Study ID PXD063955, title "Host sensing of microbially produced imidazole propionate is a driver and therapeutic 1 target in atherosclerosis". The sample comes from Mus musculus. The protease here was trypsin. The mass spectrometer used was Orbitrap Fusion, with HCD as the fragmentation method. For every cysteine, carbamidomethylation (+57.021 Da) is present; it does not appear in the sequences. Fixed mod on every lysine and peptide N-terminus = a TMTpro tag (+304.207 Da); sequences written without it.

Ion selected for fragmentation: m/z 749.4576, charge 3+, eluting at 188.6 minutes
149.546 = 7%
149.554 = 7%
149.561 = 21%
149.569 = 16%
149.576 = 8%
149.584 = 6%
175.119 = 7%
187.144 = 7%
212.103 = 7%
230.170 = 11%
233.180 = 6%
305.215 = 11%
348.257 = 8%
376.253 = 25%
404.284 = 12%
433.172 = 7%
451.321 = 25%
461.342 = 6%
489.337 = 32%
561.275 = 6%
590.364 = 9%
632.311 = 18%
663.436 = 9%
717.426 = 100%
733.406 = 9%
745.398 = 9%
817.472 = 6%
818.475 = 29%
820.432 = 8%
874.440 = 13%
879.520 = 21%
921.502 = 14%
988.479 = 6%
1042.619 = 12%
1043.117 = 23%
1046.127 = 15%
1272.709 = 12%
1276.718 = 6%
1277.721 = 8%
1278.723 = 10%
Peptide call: ALPYGDISELKK (90%)
PTMs: only the fixed ones
Intensity explained: 28%
Backbone bonds with an ion: 4 of 11
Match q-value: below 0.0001
Protein match: N-acetylgalactosaminyltransferase 7 (Galnt7, Q80VA0)
Observed mass: 2245.351 Da
Stretches of unproven order: P3-D6, I7-K11
Fragment assignments: 305.215 -> whole tag; 348.257 -> a1; 376.253 -> b1; 433.172 -> int(PYGD); 451.321 -> y1; 461.342 -> a2; 489.337 -> b2; 663.436 -> y6^2; 879.520 -> y10^2; 921.502 -> b6
Likely interfering peptide: VWLDPNETNEIANANSR [z=3] - 175.119 -> y1; 561.275 -> y5; 590.364 -> b2; 632.311 -> y6; 745.398 -> y7; 818.475 -> b4; 874.440 -> y8; 988.479 -> y9